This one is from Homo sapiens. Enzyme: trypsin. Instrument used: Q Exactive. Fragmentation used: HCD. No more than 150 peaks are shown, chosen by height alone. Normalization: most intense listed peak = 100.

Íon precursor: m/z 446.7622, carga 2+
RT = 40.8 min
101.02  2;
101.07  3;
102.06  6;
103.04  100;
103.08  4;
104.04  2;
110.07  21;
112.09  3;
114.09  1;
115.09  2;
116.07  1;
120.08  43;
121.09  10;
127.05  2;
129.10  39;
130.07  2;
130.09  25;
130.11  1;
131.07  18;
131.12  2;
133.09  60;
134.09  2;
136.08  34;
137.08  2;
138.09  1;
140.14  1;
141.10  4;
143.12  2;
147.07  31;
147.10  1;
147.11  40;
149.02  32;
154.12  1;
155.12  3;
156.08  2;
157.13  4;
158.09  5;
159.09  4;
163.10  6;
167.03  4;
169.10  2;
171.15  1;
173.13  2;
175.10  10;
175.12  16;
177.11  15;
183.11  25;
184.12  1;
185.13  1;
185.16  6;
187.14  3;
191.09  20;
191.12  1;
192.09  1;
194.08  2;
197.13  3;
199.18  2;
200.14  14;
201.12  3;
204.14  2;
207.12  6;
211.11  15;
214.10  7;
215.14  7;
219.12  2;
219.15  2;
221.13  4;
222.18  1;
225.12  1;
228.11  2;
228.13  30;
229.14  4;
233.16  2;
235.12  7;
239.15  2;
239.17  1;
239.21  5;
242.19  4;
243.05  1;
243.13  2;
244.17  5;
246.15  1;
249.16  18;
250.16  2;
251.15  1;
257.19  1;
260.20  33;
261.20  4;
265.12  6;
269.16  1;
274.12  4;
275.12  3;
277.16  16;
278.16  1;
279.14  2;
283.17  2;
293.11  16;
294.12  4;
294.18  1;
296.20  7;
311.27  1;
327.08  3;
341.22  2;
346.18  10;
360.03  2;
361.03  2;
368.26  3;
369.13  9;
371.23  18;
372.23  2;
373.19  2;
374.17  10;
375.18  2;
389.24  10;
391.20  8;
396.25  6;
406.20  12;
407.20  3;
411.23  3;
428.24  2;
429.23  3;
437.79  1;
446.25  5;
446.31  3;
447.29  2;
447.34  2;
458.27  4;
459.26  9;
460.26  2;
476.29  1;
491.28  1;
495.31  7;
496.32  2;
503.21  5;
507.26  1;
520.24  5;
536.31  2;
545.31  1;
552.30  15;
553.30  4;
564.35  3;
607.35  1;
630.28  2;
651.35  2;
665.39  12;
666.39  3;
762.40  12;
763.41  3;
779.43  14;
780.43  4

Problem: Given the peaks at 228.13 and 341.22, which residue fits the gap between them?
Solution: Gap: 113.09 | Match: leucine or isoleucine (L/I) | Residue mass: 113.08

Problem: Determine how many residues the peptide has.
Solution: The peptide has 7 residues.

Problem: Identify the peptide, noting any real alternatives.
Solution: LNLYELK
Certainty: secure

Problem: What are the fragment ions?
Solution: 147.11: y(1) +K, 260.20: y(2) +L, 389.24: y(3) +E, 552.30: y(4) +Y, 665.39: y(5) +L, 779.43: y(6) +N, 228.13: b(2) +LN, 341.22: b(3) +L, 129.10: y(1)-H2O, 130.09: y(1)-NH3, 242.19: y(2)-H2O, 371.23: y(3)-H2O, 762.40: y(6)-NH3, 211.11: b(2)-NH3, 200.14: a(2), 391.20: int. NLY, 406.20: int. LYE, 520.24: int. NLYE, 102.06: Imm-E, 136.08: Imm-Y, 130.11: y(1)-H2O 13C, 137.08: Imm-Y 13C, 229.14: b(2) 13C, 261.20: y(2) 13C, 372.23: y(3)-H2O 13C, 407.20: int. LYE 13C, 553.30: y(4) 13C, 666.39: y(5) 13C, 763.41: y(6)-NH3 13C, 780.43: y(6) 13C

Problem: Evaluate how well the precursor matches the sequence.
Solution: +3.7 ppm, based on a calculated m/z of 446.7606.

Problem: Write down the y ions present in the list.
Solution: y1, y2, y3, y4, y5 and y6.